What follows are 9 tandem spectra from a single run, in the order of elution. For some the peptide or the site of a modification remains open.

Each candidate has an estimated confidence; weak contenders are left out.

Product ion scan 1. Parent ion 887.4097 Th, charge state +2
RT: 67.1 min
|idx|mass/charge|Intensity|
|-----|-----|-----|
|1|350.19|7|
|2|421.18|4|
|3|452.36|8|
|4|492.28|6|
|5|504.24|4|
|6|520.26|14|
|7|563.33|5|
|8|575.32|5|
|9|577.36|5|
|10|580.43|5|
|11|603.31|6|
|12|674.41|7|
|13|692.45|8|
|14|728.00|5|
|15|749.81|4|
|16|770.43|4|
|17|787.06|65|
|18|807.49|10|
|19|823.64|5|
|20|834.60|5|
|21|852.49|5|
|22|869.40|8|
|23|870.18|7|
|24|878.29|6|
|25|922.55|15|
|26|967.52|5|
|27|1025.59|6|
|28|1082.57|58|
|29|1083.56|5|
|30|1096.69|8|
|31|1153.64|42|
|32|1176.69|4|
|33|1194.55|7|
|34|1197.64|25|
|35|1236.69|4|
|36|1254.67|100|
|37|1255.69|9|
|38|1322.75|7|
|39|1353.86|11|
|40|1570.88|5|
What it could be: not identified

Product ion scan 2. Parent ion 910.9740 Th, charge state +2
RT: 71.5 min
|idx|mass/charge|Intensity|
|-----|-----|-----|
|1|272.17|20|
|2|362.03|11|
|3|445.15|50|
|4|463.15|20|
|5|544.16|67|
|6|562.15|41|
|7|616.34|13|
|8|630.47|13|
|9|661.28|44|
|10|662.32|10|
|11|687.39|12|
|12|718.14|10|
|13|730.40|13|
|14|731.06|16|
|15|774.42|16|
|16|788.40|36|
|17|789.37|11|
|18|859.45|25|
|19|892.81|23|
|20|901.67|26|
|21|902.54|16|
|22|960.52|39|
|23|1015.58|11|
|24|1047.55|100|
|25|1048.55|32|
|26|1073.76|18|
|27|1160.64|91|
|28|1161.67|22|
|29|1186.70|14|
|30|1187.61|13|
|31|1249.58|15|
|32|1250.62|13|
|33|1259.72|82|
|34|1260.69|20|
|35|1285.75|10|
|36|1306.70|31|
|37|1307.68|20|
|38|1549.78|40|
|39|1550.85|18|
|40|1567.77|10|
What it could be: {"[Delta:H(2)C(2)]-YGDTVVLSTATASKEPR": "high"}
Monoisotopic mass: 1819.9316 Da
Peak labels: 272.17 [y2], 362.03 [b3], 445.15 [b4-H2O], 463.15 [b4], 544.16 [b5-H2O], 562.15 [b5], 616.34 [y5], 630.47 [y12²⁺], 661.28 [b6], 662.32 [b6 isotope], 687.39 [y6], 730.40 [y14²⁺], 774.42 [b7], 788.40 [y7], 789.37 [y7 isotope], 859.45 [y8], 960.52 [y9], 1015.58 [b10-H2O], 1047.55 [y10], 1048.55 [y10 isotope], 1160.64 [y11], 1161.67 [y11 isotope], 1259.72 [y12], 1260.69 [y12 isotope], 1549.78 [b15], 1550.85 [b15 isotope]

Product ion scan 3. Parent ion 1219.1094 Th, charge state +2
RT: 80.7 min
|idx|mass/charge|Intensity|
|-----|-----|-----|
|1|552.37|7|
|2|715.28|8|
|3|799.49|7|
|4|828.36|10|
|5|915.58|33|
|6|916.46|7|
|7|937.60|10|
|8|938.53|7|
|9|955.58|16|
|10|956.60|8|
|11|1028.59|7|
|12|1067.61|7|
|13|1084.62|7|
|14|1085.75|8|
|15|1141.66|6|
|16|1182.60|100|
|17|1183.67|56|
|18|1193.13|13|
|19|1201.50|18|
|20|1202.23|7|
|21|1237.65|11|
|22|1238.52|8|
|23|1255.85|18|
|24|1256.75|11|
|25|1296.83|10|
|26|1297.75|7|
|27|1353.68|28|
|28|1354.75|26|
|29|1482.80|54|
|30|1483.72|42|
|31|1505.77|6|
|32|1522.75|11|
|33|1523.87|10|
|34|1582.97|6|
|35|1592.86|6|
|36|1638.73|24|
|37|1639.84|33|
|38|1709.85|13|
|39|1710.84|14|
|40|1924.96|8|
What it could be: no confident match

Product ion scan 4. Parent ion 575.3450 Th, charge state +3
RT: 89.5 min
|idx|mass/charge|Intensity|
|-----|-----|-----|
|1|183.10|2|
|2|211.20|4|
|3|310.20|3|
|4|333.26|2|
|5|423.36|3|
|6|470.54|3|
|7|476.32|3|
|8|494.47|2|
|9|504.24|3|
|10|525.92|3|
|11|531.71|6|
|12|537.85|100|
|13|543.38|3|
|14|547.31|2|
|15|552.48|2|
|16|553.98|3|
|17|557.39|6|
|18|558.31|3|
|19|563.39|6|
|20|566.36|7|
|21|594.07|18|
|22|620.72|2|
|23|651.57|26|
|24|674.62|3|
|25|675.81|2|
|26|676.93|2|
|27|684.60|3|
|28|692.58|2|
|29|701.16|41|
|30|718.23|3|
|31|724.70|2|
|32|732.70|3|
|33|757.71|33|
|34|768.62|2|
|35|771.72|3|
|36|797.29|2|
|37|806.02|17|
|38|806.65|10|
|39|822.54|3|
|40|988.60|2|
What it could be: {"IPIVN[Deamidated]TKGESTIPLIK": "high"}
Monoisotopic mass: 1723.0131 Da
Peak labels: 211.20 [b2], 423.36 [b4], 537.85 [y15³⁺], 543.38 [y10²⁺], 594.07 [y11²⁺], 651.57 [y12²⁺], 684.60 [y6], 701.16 [y13²⁺], 757.71 [y14²⁺], 771.72 [y7], 806.02 [y15²⁺]

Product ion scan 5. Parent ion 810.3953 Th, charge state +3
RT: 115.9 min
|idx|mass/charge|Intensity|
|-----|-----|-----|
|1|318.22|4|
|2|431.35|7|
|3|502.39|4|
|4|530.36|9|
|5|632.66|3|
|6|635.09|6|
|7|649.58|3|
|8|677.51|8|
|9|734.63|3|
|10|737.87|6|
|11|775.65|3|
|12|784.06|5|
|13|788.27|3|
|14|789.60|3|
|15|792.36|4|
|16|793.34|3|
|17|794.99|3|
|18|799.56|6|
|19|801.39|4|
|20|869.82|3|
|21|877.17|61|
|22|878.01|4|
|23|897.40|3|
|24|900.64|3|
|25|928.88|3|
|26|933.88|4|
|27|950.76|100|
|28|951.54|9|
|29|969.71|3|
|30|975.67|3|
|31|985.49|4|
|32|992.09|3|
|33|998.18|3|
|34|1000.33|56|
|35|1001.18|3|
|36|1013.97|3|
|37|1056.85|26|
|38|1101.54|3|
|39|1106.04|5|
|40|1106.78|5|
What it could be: {"FAVLVFPGSNC[Carbamidomethyl]DRDM[Carbamidomethyl]FNAAIK": "very low", "FAVLVFPGSNC[Carbamidomethyl]DRDMFNAAIK[Carbamidomethyl]": "very low", "FAVLVFPGSNC[Carbamidomethyl]D[Carbamidomethyl]RDMFNAAIK": "very low", "FAVLVFPGSNC[Carbamidomethyl]DRD[Carbamidomethyl]MFNAAIK": "very low"}
Peak labels for the first candidate: 318.22 [b3], 431.35 [b4], 530.36 [b5], 677.51 [b6], 877.17 [y15²⁺], 900.64 [b9-H2O], 950.76 [y16²⁺], 1000.33 [y17²⁺], 1056.85 [y18²⁺], 1106.04 [y19²⁺]

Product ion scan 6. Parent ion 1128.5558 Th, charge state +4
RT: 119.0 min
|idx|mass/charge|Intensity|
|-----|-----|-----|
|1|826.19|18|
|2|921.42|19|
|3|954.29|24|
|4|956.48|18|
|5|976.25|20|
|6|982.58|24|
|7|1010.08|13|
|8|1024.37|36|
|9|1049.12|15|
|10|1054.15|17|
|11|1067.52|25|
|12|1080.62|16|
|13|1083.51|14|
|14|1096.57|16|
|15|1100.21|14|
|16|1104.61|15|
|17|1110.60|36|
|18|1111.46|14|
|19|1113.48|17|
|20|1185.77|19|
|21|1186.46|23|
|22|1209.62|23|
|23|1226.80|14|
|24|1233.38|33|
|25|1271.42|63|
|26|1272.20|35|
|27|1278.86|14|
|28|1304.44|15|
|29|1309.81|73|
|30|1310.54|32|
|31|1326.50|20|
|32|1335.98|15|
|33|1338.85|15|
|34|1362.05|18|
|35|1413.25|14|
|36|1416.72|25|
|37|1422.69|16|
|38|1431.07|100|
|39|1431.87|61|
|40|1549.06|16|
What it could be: {"DLAEGVN[Deamidated]GKAPEAYPHPIYNNVLPHIDVFLENGYTKEEQK picked at isotope +1": "low", "DLAEGVNGKAPEAYPHPIYNNVLPHIDVFLEN[Deamidated]GYTKEEQK picked at isotope +1": "very low", "DLAEGVNGKAPEAYPHPIYN[Deamidated]NVLPHIDVFLENGYTKEEQK picked at isotope +1": "very low", "DLAEGVNGKAPEAYPHPIYNN[Deamidated]VLPHIDVFLENGYTKEEQK picked at isotope +1": "very low"}
Peak labels for the first candidate: 826.19 [b16²⁺], 956.48 [b10], 982.58 [y8], 1024.37 [y17²⁺], 1080.62 [y18²⁺ or y27-H2O³⁺], 1096.57 [y9], 1110.60 [y28³⁺], 1185.77 [y30³⁺], 1209.62 [y31³⁺], 1271.42 [y33³⁺], 1309.81 [y34³⁺], 1338.85 [y11], 1416.72 [b14], 1431.07 [y24²⁺]

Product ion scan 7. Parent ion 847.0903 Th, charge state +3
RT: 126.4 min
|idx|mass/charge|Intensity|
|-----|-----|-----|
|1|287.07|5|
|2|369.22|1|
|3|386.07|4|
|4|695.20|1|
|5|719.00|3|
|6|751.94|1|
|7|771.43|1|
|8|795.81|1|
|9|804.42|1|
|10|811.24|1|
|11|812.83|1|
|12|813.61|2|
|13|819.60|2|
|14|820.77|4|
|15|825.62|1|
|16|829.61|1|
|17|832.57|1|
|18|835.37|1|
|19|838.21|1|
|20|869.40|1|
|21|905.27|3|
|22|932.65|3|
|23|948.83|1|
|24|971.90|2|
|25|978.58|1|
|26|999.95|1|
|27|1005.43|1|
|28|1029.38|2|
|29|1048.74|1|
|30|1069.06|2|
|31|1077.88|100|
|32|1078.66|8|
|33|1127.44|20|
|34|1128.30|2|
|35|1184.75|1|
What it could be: {"[Carbamidomethyl]-NDVPTFAIC[Carbamidomethyl]HGPQILIDTDDLK": "very low"}
Peak labels: 287.07 [b2], 386.07 [b3], 719.00 [y19³⁺], 819.60 [y7], 905.27 [y16²⁺], 932.65 [y8], 1029.38 [y18²⁺], 1077.88 [y19²⁺], 1127.44 [y20²⁺]

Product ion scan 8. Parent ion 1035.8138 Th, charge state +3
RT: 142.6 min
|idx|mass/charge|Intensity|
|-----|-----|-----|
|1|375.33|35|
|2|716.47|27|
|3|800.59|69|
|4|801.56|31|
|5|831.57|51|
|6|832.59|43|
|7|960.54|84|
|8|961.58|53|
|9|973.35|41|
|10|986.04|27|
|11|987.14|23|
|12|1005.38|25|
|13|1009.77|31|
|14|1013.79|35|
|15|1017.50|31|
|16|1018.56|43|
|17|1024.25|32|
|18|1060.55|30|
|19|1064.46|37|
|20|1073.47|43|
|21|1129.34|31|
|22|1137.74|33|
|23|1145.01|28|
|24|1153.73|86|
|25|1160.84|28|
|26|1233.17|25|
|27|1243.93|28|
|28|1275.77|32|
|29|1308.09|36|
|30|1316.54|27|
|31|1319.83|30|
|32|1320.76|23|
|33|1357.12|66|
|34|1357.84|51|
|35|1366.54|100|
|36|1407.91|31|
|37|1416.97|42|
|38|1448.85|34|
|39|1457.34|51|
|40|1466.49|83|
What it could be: {"RQDEIGTPYC[Carbamidomethyl]VTFDFDSLEDNQVTVR picked at isotope +1": "moderate", "RQ[Deamidated]DEIGTPYC[Carbamidomethyl]VTFDFDSLEDNQVTVR": "very low"}
Peak labels for the first candidate: 375.33 [y3], 716.47 [y6], 800.59 [b7], 801.56 [b7 isotope], 831.57 [y7], 960.54 [y8], 961.58 [y8 isotope], 973.35 [b16²⁺], 1060.55 [b9], 1073.47 [b18²⁺ or y9], 1137.74 [b19²⁺], 1160.84 [y10], 1275.77 [y11], 1316.54 [b22²⁺], 1319.83 [b11], 1320.76 [b11 isotope]

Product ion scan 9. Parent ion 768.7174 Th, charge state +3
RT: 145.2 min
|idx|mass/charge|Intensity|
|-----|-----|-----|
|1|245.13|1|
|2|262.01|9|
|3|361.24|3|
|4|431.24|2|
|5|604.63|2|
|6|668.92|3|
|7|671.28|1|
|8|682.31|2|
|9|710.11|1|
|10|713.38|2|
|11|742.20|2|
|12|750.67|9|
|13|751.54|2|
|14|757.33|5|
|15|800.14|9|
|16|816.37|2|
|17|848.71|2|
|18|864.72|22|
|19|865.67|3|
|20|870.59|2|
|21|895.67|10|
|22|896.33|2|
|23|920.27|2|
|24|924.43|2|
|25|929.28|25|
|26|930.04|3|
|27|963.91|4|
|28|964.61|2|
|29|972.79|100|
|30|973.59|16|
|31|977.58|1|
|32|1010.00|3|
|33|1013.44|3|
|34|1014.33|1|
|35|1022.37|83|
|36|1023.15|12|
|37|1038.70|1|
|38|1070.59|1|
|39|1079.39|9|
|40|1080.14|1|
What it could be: {"FNVSEEVYEIFQNTMLK[Carbamidomethyl]R": "low", "FNVSEEVYEIFQNTM[Carbamidomethyl]LKR": "very low", "FNVSEEVYE[Carbamidomethyl]IFQNTMLKR": "very low"}
Peak labels for the first candidate: 262.01 [b2], 361.24 [b3], 431.24 [b4-NH3], 668.92 [y10²⁺], 750.67 [y11²⁺], 800.14 [y12²⁺], 864.72 [y13²⁺], 929.28 [y14²⁺], 972.79 [y15²⁺ or b16²⁺], 1022.37 [y16²⁺], 1079.39 [y17²⁺ or b9-H2O]

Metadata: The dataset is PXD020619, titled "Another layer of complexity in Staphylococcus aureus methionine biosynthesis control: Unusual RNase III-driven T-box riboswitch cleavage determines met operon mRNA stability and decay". The specimen is from Staphylococcus aureus subsp. aureus str. Newman. Sample details: strain: Newman; material: cells; medium: chemically defined medium without methionine; treatment: methionine addition after methionine deprivation; dose: 10 mM methionine; time: 240 min after methionine addition; method: Orbitrap Elite, label-free. Proteins were digested with trypsin. Fragmented using CID. MS2 resolution: low (0.5 m/z tolerance).